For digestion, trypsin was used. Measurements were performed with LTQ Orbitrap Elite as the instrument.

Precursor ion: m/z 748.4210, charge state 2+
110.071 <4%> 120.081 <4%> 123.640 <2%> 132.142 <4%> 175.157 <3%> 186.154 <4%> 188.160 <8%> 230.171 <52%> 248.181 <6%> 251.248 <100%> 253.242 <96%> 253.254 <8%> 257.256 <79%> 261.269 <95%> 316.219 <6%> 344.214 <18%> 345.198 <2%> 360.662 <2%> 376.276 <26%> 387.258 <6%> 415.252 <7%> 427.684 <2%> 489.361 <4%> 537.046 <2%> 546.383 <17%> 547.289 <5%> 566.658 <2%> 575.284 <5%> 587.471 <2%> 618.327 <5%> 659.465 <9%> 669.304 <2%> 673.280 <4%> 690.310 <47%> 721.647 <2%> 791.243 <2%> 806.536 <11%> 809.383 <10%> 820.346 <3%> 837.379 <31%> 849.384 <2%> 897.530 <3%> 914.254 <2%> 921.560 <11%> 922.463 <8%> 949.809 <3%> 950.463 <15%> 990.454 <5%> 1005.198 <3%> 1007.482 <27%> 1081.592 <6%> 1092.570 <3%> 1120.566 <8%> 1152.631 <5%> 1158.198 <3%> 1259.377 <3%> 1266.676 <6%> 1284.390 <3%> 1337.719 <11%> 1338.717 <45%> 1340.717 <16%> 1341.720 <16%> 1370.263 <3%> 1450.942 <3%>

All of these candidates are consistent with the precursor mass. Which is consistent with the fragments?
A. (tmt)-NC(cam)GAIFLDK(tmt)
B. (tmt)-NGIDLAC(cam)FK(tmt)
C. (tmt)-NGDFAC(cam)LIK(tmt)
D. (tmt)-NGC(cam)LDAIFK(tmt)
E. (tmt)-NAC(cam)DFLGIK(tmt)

E: (tmt)-NAC(cam)DFLGIK(tmt). For the b and y ions, the match counts are 4 for A, 4 for B, 6 for C, 4 for D and 16 for E.

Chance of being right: 0.99
Matched peaks: imm(F) 120.08, tag ion 230.17, a1 316.22, b1 344.21, y1 376.28, a2 387.26, b2 415.25, y2 489.36, y3 546.38, a3 547.29, b3 575.28, y4 659.47, b4-NH3 673.28, b4 690.31, y5 806.54, a5 809.38, b5-NH3 820.35, b5 837.38, y6 921.56, a6 922.46, b6 950.46, b7-NH3 990.45, b7 1007.48, y7 1081.59, a8 1092.57, b8 1120.57, y8 1152.63